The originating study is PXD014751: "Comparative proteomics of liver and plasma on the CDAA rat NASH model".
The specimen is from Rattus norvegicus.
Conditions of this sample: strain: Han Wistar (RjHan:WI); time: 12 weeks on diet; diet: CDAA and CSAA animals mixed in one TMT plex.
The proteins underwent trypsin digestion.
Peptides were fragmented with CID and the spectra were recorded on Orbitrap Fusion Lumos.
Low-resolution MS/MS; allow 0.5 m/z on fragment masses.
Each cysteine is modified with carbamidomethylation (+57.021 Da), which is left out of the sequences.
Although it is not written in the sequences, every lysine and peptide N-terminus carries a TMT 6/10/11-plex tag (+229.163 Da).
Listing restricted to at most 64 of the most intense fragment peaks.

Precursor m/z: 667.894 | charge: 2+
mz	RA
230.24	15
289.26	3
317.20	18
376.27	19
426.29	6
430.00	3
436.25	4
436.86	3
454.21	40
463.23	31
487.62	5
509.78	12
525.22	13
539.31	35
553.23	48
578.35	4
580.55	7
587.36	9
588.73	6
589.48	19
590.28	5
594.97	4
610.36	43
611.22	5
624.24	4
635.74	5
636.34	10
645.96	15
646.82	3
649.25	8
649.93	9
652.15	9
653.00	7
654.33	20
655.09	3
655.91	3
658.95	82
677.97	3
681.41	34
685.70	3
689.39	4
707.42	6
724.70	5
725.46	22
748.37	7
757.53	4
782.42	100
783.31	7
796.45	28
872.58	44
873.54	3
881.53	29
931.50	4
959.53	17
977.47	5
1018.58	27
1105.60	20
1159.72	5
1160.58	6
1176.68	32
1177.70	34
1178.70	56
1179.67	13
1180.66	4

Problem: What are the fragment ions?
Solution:
a1+	289.26
b1+	317.20
y1+	376.27
a2+	426.29
b2-H2O+	436.25
b2+	454.21
y7++	509.78
a3+	525.22
y2+	539.31
b3+	553.23
y3+	610.36
y3+ isotope	611.22
b4-H2O+	636.34
b4+	654.33
p-H2O++	658.95
y4+	681.41
b5-H2O+	707.42
b5+	725.46
y5+	782.42
y5+ isotope	783.31
b6+	796.45
y6+	881.53
a7+	931.50
b7+	959.53
y7+	1018.58

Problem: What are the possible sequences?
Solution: SHVTAAYK - 0.99

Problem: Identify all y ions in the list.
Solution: y1, y2, y3, y4, y5, y6 and y7.

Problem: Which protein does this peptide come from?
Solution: Cytoglobin (Cygb, Q921A4), residues 160 to 167.